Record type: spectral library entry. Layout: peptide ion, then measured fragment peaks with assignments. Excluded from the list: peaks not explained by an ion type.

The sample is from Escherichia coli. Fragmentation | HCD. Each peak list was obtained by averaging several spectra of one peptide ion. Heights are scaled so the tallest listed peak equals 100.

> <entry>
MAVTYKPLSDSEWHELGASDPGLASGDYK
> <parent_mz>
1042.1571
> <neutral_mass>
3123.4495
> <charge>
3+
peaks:
129.10 | 43 = y1-H2O; 130.09 | 5 = y1-NH3; 136.08 | 10 = Imm-Y
147.11 | 10 = y1; 159.09 | 13 = Imm-W; 175.09 | 10 = a2
203.09 | 30 = b2; 237.12 | 4 = int TY-CO; 265.12 | 4 = int TY
267.11 | 6 = int HE; 292.17 | 19 = y2-H2O; 302.15 | 14 = b3
310.18 | 29 = y2; 324.15 | 5 = int WH; 385.19 | 19 = b4-H2O
393.21 | 5 = int TYK; 403.20 | 15 = b4; 413.20 | 5 = int PLSD
482.22 | 8 = y4; 503.23 | 4 = y10-NH3²⁺; 538.27 | 6 = a5
548.25 | 13 = b5-H2O; 566.27 | 9 = b5; 569.26 | 19 = y5
640.30 | 17 = y6; 753.37 | 4 = y7; 808.88 | 7 = y16²⁺
809.39 | 9 = y16²⁺ iso1; 823.39 | 10 = b14²⁺; 887.91 | 21 = b15²⁺
889.44 | 8 = y9-H2O; 907.45 | 100 = y9; 944.46 | 8 = b16²⁺
972.96 | 4 = b17²⁺; 1008.49 | 3 = b18²⁺; 1022.48 | 6 = y10
1036.49 | 4 = precursor-NH3³⁺; 1109.51 | 20 = y11; 1111.00 | 5 = y21²⁺
1180.55 | 6 = y12; 1216.06 | 17 = y23²⁺; 1237.57 | 22 = y13
1280.10 | 4 = y24²⁺; 1350.66 | 13 = y14; 1479.69 | 7 = y15
1480.70 | 7 = a13; 1508.71 | 7 = b13; 1616.75 | 4 = y16
//
Probability: 99%

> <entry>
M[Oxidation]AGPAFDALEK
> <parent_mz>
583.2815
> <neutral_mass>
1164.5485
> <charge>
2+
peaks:
101.07 | 10 = int AG-CO; 102.05 | 17 = Imm-E; 120.08 | 62 = Imm-F
129.07 | 8 = int AG; 129.10 | 51 = y1-H2O; 130.09 | 41 = y1-NH3
141.10 | 13 = int PA-CO; 147.11 | 63 = y1; 155.08 | 45 = b2-CH4SO
157.13 | 9 = int AL-CO; 169.10 | 20 = int PA; 185.13 | 9 = int AL
191.09 | 100 = a2; 212.10 | 25 = b3-CH4SO; 219.08 | 84 = b2
258.14 | 33 = y2-H2O; 263.10 | 9 = int FD; 276.10 | 17 = b3
276.16 | 26 = y2; 300.16 | 8 = int DAL; 316.17 | 10 = int PAF
389.24 | 17 = y3; 405.18 | 8 = int AFDA; 431.19 | 26 = int PAFD
460.28 | 27 = y4; 502.23 | 20 = int PAFDA; 575.30 | 20 = y5
722.37 | 25 = y6; 793.41 | 19 = y7; 890.46 | 20 = y8
947.49 | 18 = y9
//
Probability: 99%

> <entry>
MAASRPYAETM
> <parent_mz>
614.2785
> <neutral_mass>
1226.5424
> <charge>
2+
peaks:
102.06 | 10 = Imm-E; 104.05 | 74 = Imm-M; 136.08 | 31 = Imm-Y
150.06 | 82 = y1; 175.09 | 81 = a2; 203.09 | 50 = b2
233.10 | 8 = y2-H2O; 251.11 | 73 = y2; 261.12 | 7 = int PY
274.12 | 12 = b3; 332.16 | 7 = int PYA; 461.20 | 7 = int PYAE
517.26 | 27 = b5; 562.25 | 8 = int PYAET; 749.38 | 12 = a7
777.37 | 14 = b7; 820.42 | 26 = a8; 848.41 | 35 = b8
949.46 | 60 = a9; 954.44 | 21 = y8; 977.45 | 100 = b9
1007.46 | 15 = y9-H2O; 1025.47 | 68 = y9; 1050.50 | 17 = a10
1060.49 | 8 = b10-H2O; 1078.50 | 26 = b10; 1096.51 | 46 = y10
//
Probability: 99%